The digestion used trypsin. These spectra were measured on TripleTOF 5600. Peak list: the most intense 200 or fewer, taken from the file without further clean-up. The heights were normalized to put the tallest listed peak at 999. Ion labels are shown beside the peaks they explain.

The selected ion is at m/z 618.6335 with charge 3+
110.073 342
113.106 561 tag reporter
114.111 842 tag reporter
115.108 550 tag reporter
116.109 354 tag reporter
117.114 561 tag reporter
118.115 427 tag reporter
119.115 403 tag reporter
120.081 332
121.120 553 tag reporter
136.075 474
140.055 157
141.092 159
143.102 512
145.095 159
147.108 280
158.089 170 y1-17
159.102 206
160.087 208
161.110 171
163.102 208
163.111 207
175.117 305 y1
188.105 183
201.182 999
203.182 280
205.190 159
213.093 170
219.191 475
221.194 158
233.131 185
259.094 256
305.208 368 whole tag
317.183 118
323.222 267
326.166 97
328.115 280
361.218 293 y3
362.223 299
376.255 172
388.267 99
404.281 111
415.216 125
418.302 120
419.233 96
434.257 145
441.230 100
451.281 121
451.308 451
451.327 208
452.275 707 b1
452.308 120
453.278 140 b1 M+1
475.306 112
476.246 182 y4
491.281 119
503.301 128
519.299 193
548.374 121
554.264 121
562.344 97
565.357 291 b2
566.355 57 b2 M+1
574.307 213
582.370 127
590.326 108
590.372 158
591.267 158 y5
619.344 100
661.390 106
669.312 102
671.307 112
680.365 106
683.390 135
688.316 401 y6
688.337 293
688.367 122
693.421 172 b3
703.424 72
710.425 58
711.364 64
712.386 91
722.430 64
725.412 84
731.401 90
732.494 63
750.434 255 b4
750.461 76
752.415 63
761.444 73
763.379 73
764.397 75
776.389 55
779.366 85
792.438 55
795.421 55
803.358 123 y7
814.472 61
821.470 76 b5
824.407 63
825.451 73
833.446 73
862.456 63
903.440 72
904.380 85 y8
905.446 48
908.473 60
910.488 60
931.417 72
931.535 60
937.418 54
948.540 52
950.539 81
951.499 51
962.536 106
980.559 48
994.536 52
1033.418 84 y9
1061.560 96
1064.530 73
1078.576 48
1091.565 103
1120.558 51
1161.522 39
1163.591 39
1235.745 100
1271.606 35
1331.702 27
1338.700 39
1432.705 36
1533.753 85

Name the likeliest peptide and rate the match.
[iTRAQ8plex]-FLQGAETDPDDVSR 99%